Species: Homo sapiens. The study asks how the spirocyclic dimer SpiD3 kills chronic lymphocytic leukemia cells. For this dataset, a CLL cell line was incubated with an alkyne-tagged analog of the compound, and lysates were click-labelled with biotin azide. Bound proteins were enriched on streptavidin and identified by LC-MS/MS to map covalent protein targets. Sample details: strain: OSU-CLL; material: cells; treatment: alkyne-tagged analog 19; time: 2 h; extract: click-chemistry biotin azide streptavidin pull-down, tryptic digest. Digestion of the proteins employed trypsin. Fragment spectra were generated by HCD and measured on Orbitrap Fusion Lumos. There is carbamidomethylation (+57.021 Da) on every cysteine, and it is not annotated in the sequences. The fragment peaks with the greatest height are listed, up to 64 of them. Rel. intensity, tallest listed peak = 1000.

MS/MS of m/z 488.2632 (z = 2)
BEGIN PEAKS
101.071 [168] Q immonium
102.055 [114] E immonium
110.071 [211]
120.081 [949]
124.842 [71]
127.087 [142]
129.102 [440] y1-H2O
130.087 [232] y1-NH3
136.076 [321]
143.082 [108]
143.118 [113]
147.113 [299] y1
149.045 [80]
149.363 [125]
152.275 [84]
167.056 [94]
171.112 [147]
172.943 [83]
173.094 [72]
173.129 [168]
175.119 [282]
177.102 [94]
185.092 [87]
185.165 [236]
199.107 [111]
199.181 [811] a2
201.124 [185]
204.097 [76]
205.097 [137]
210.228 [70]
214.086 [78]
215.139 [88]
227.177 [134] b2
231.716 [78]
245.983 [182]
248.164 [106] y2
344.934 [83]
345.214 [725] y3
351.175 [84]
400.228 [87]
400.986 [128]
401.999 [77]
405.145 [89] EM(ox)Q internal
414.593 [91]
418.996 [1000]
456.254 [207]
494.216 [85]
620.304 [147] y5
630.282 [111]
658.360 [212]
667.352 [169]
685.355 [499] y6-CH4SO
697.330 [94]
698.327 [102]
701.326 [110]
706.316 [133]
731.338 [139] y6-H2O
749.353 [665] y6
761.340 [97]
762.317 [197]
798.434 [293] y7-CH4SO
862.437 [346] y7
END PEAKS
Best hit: LLEM(ox)QPTK - near certain
PTMs: oxidation on M4
Elemental formula: C42H74N10O14S
Error: +1.2 ppm
Explained intensity: 41%
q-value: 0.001
Protein match: Sorting nexin-19 (SNX19, Q92543)
Protein positions: 774-781
Taxon: Homo sapiens
Neutral mass: 974.512 Da
Order not fixed by the main ion series: M4-Q5